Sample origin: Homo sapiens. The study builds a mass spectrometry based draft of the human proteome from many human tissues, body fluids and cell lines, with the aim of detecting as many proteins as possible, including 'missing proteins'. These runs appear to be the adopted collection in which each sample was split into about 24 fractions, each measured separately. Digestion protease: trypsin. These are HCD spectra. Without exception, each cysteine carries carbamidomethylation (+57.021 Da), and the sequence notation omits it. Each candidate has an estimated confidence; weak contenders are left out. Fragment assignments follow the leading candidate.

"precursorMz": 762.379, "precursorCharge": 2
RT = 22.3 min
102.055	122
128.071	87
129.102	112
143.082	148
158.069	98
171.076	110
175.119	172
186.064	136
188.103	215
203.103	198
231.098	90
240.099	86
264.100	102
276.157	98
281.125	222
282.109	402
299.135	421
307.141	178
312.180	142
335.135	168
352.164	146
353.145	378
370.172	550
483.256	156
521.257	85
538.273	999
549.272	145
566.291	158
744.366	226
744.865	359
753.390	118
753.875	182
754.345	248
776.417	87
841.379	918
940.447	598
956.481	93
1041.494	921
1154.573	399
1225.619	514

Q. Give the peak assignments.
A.
imm E	102.06
a1	143.08
b1	171.08
y1	175.12
b2-H2O	281.13
b2-NH3	282.11
b2	299.14
y2	312.18
b3-H2O	352.16
b3-NH3	353.15
b3	370.17
b4	483.26
y9^2	521.26
y4	538.27
b5-H2O	566.29
y6	754.35
y7	841.38
y8	940.45
y9	1041.49
y10	1154.57
y11	1225.62

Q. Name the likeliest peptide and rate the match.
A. [+42.0106]-QQALTVSTDPEHR [99%]

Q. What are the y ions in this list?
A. y1, y2, y4, y6, y7, y8, y9, y10 and y11.

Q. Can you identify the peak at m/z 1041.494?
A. m/z 1041.494: y9, the last 9 residues (TVSTDPEHR), charge 1+.

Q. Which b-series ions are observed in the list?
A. b1, b2, b3 and b4.